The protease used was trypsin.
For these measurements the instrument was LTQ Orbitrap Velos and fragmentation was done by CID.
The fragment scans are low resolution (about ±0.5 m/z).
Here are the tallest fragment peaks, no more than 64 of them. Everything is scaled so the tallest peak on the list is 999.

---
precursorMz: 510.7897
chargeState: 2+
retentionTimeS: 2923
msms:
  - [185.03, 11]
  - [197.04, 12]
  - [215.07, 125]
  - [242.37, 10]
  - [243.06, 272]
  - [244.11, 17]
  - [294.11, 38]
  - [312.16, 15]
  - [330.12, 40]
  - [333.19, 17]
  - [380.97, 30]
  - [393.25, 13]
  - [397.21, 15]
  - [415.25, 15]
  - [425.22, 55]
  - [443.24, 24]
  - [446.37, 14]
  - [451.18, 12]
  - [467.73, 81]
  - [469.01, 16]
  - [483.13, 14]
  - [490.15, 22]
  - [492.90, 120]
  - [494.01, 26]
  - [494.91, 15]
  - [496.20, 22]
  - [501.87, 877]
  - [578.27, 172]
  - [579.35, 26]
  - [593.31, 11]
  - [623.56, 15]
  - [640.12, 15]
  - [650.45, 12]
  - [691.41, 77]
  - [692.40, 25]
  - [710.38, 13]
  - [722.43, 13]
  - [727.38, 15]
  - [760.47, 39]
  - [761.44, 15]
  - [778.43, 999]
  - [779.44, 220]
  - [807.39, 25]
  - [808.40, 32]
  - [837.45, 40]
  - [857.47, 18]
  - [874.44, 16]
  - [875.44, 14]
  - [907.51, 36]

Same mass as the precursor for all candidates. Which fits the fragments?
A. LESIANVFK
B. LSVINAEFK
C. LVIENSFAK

A fits best.

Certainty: 99%
Fragment matches: 215.07 [a(2)], 243.06 [b(2)], 294.11 [y(2)], 330.12 [b(3)], 425.22 [b(4)-H2O], 443.24 [b(4)], 490.15 [y(4)-NH3], 496.20 [b(5)-H2O], 501.87 [precursor-H2O++], 578.27 [y(5)], 579.35 [y(5) isotope], 691.41 [y(6)], 692.40 [y(6) isotope], 760.47 [y(7)-H2O], 778.43 [y(7)], 779.44 [y(7) isotope], 907.51 [y(8)]